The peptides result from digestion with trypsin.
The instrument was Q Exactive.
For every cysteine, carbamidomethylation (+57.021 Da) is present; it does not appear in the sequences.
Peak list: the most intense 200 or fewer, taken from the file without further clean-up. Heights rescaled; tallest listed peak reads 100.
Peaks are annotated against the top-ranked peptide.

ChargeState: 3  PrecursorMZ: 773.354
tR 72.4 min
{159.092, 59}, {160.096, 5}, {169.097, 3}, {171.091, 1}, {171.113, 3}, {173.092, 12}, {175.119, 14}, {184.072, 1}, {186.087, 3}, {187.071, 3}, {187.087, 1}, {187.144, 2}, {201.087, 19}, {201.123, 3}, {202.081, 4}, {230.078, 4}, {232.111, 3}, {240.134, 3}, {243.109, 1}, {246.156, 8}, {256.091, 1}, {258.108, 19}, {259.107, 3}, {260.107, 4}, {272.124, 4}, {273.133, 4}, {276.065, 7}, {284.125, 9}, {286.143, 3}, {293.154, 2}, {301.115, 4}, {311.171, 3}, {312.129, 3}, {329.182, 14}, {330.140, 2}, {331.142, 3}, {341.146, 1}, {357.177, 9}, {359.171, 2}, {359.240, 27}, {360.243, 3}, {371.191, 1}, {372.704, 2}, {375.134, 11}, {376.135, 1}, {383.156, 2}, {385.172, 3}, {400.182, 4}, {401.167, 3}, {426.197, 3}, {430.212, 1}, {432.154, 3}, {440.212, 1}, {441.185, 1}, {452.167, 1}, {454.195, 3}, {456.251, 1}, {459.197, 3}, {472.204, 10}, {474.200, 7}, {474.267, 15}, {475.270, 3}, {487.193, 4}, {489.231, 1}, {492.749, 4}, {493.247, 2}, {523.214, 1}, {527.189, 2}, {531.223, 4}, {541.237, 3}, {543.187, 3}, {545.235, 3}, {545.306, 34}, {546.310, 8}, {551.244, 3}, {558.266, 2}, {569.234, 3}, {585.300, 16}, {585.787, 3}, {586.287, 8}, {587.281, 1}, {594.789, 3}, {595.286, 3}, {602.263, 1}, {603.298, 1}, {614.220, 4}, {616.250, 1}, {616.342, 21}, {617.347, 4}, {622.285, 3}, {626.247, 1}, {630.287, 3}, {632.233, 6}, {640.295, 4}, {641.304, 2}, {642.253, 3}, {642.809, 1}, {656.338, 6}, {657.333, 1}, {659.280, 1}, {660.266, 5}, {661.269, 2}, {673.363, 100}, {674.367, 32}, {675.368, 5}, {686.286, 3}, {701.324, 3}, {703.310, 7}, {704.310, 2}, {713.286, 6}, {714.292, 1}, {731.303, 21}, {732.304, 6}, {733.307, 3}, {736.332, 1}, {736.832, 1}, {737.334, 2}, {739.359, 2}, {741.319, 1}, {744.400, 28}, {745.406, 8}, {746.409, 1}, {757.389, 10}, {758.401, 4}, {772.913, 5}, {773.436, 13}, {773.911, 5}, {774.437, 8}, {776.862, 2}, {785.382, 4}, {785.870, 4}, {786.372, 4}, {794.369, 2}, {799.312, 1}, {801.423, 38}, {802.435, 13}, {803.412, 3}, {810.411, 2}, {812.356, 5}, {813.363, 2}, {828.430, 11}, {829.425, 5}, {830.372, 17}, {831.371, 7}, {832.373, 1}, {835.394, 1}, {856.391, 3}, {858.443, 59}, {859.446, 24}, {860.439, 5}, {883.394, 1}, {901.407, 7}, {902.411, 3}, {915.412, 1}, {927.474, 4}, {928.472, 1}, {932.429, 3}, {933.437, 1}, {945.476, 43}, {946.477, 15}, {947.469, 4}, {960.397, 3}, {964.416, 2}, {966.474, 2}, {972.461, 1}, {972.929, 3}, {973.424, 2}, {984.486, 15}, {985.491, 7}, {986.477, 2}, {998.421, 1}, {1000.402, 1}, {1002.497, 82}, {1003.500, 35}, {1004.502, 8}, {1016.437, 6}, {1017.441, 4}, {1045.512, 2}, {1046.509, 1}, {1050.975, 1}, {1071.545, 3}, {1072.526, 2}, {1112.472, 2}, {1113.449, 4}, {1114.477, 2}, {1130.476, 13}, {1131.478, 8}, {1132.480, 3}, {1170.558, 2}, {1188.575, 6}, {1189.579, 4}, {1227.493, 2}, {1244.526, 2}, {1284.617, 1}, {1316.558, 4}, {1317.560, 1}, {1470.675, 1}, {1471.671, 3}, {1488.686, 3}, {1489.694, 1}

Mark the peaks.
- imm(W), 159.092
- imm(W) M+1, 160.096
- internal-VA, 171.113
- a2, 173.092
- y1, 175.119
- internal-GSG-18, 184.072
- internal-GGA, 186.087
- internal-EG, 187.071
- b2, 201.087
- internal-GSG, 202.081
- internal-DN, 230.078
- internal-CV-28, 232.111
- internal-GGAG, 243.109
- y2, 246.156
- b3, 258.108
- internal-CV, 260.107
- internal-GVD, 272.124
- internal-DC, 276.065
- internal-ADN, 301.115
- a4, 329.182
- internal-WGS, 331.142
- b4, 357.177
- y3, 359.240
- y3 M+1, 360.243
- internal-AADL, 371.191
- y8^2, 372.704
- internal-VDC, 375.134
- internal-VDC M+1, 376.135
- internal-VADN, 400.182
- internal-EGVD, 401.167
- internal-CVVA, 430.212
- internal-GVDC, 432.154
- b5-18, 454.195
- b5, 472.204
- internal-VDCV, 474.200
- y4, 474.267
- y4 M+1, 475.270
- internal-ADNW, 487.193
- y12-18^2, 492.749
- y12-18^2 M+1, 493.247
- y5, 545.306
- y5 M+1, 546.310
- y13-18^2, 585.787
- y13^2, 594.789
- y13^2 M+1, 595.286
- b6-18, 614.220
- y6, 616.342
- y6 M+1, 617.347
- b6, 632.233
- y14-18^2, 642.809
- y7-17, 656.338
- y7, 673.363
- y7 M+1, 674.367
- y7 M+2, 675.368
- a7, 703.310
- a7 M+1, 704.310
- b7-18, 713.286
- b7-18 M+1, 714.292
- b7, 731.303
- b7 M+1, 732.304
- b7 M+2, 733.307
- y16-17^2, 736.332
- y16-17^2 M+1, 736.832
- y8, 744.400
- y8 M+1, 745.406
- y8 M+2, 746.409
- y17-17^2, 785.870
- y17-17^2 M+1, 786.372
- y9, 801.423
- b8-18, 812.356
- b8-18 M+1, 813.363
- b8, 830.372
- b8 M+1, 831.371
- b8 M+2, 832.373
- y18-17^2, 835.394
- y10, 858.443
- y10 M+1, 859.446
- b9-18, 883.394
- b9, 901.407
- b9 M+1, 902.411
- y19-17^2, 915.412
- y11, 945.476
- y11 M+1, 946.477
- y20-17^2, 972.929
- y20-17^2 M+1, 973.424
- y12-18, 984.486
- y12-18 M+1, 985.491
- b10-18, 998.421
- y12, 1002.497
- y12 M+1, 1003.500
- y12 M+2, 1004.502
- b10, 1016.437
- b10 M+1, 1017.441
- y22-17^2, 1050.975
- b11-18, 1112.472
- b11-17, 1113.449
- b11, 1130.476
- b11 M+1, 1131.478
- b11 M+2, 1132.480
- y13-18, 1170.558
- y13, 1188.575
- y13 M+1, 1189.579
- y14-18, 1284.617
- b12, 1316.558
- b12 M+1, 1317.560
- y16-18, 1470.675
- y16, 1488.686
- y16 M+1, 1489.694

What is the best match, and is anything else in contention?
AEGVDCVVADNWGSGGAGAADLAR
Confidence in the match: 99%

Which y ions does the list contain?
y1, y2, y3, y4, y5, y6, y7, y8, y9, y10, y11, y12, y13 and y16.

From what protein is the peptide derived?
Formate--tetrahydrofolate ligase (fhs, A0A9W6GXH9, Methylocystis echinoides), residues 464 to 487.

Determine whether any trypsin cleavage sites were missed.
Missed sites: 0.